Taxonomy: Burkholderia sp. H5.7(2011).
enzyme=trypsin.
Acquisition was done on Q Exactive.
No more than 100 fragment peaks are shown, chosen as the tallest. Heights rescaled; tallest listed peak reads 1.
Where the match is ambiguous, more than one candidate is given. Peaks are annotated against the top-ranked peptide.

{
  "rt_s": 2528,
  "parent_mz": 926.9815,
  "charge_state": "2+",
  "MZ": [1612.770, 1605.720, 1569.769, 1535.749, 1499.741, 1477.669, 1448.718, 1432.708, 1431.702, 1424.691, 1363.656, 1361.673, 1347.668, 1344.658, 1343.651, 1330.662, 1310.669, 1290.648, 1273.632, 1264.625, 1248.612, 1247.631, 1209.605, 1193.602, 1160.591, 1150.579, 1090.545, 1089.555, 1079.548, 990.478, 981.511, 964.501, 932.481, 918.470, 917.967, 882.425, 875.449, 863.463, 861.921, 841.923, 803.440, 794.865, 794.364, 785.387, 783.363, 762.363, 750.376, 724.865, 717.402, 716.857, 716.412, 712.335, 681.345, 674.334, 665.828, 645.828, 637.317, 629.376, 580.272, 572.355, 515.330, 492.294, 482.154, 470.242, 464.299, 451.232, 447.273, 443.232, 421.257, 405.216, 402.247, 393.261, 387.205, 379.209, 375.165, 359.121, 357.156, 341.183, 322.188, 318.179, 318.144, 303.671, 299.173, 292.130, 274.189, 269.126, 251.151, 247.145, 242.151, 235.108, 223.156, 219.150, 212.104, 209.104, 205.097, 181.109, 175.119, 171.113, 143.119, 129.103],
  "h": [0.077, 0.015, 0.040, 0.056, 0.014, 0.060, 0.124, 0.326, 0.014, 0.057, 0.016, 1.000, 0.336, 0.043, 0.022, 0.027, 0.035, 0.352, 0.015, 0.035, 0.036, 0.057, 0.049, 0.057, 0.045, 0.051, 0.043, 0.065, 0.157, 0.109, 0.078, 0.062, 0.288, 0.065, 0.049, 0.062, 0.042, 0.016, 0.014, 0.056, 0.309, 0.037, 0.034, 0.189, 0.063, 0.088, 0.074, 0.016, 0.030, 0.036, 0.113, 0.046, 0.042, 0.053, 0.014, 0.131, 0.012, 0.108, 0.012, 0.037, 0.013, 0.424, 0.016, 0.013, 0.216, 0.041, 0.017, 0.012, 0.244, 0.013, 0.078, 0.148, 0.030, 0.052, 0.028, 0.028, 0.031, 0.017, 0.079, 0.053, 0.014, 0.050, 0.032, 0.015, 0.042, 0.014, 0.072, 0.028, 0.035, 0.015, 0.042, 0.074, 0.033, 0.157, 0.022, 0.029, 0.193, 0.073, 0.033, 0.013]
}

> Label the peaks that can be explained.
175.119	y1 +R
451.232	y3 +FE
580.272	y4 +E
750.376	y6 +GL
863.463	y7 +I
1150.579	y10 +GET
1264.625	y11 +N
1361.673	y12 +P
681.345	y12++
1432.708	y13 +A
716.857	y13++
1569.769	y14 +H
785.387	y14++
841.923	y15++ +L
171.113	b2 +GI
421.257	b4 +LH
492.294	b5 +A
1343.651	y12-H2O
143.119	a2
393.261	a4
464.299	a5
918.470	precursor-NH3++
269.126	int. PNG
322.188	int. LHA

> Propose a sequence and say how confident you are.
GILHAPNGETIGLEFER 99%

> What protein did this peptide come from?
Ribosome maturation factor RimP (rimP, A0A119V718, Burkholderia ubonensis), residues 106 to 122 (other genes whose proteins hold it: 1).